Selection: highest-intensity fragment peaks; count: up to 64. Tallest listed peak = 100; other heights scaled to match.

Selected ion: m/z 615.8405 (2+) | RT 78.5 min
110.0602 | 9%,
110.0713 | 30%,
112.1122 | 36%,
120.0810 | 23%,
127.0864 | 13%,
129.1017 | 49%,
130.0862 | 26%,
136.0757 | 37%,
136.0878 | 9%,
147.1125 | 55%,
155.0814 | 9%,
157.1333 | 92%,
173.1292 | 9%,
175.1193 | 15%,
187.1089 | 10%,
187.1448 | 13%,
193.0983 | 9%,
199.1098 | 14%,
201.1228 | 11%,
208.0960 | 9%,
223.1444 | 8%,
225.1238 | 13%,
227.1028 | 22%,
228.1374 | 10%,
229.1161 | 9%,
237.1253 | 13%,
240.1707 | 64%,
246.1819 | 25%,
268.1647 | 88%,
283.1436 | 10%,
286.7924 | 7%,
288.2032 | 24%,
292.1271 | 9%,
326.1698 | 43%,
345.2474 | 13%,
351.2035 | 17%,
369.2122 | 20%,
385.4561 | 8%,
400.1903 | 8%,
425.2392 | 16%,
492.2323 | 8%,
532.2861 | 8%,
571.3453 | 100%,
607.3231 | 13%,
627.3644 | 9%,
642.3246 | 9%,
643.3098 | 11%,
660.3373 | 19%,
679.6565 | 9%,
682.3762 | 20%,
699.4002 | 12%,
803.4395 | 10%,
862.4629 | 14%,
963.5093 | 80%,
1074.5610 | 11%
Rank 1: [+26.0157]-LQTYQPEVVK
Certainty: 85%
Also possible: none of these (confidence 15%)
Modifications: an acetaldehyde adduct on the N-terminus; Calculated mass: 1229.6656 Da; Precursor mass error: +0.7 ppm; Explained intensity: 67%; Bond coverage: 7 of 9; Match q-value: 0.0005; Measured neutral mass: 1229.666 Da; Order not fixed by the main ion series: L1-Q2, P6-E7
Fragment ions:
112.11,a1
129.10,y1-H2O
130.09,y1-NH3
136.08,Y immonium
147.11,y1
201.12,internal EV-CO
227.10,internal PE
229.12,internal EV
240.17,a2
246.18,y2
268.16,b2
292.13,internal YQ
326.17,internal PEV
345.25,y3
351.20,b3-H2O
369.21,b3
425.24,internal PEVV
571.35,y5
607.32,parent-NH3++
642.32,b5-H2O
643.31,b5-NH3
660.34,b5
682.38,y6-NH3
699.40,y6
862.46,y7
963.51,y8
1074.56,y9-NH3

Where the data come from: The proteins were cleaved with trypsin. Fragmentation used: HCD.